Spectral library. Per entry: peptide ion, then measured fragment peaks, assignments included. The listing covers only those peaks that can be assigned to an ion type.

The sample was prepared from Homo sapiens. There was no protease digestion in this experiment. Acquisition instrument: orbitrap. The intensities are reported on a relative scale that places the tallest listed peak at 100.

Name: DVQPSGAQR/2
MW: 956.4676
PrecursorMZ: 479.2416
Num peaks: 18
70.065 3 immonium P
72.082 2 immonium V
84.045 6 immonium Q-NH3
88.040 1 a1
101.072 26 immonium Q
175.119 4 y1
187.108 39 a2
215.103 17 b2
303.178 3 y2
343.162 4 b3
374.216 1 y3
431.238 4 y4
518.269 13 y5
597.308 2 y6-H2O
598.294 3 y6-NH3
615.322 100 y6
726.354 6 y7-NH3
743.378 9 y7
Match confidence: 0.99